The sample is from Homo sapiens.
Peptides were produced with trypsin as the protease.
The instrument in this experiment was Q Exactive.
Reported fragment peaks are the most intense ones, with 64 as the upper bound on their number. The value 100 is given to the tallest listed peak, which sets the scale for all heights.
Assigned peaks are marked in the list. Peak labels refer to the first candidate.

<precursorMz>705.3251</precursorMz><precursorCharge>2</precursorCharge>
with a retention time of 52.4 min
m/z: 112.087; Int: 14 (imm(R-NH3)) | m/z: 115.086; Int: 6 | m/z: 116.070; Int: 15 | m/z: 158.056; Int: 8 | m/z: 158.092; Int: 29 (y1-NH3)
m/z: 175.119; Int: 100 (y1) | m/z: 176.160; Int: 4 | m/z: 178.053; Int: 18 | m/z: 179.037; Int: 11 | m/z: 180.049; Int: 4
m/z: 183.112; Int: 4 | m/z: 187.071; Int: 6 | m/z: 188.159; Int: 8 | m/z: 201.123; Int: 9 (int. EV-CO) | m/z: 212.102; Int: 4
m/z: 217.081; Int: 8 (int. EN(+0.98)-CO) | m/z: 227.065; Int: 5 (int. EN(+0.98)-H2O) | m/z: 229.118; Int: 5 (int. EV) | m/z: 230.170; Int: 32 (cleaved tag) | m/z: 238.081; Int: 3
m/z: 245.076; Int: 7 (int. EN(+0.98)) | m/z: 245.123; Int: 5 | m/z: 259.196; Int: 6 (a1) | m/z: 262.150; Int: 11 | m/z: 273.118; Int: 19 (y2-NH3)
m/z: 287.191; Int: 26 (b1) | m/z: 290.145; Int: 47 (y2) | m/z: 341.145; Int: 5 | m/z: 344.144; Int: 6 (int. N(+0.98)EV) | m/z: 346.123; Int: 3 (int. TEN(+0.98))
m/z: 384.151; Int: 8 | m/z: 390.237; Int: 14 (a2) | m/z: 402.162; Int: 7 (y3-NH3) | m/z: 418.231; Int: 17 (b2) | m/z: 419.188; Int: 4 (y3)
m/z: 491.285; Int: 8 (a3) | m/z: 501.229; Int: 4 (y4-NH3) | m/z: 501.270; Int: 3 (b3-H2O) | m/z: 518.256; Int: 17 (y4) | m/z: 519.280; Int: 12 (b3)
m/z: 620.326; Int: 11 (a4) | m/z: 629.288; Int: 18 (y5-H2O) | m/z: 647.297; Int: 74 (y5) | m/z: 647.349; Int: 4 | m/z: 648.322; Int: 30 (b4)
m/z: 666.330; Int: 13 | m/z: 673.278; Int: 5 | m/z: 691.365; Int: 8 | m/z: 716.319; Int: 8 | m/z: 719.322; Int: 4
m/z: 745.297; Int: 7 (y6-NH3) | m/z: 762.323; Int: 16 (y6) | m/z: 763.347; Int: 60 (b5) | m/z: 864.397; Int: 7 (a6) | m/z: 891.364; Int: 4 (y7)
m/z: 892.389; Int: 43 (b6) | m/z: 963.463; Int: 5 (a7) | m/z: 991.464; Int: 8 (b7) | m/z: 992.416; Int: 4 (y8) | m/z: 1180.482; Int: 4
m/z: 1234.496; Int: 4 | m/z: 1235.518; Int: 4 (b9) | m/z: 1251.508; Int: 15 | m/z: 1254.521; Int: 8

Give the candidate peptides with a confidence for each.
#1 (+229.16)-GMTEN(+0.98)EVEDR | 99%

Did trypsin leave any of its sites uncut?
It has none.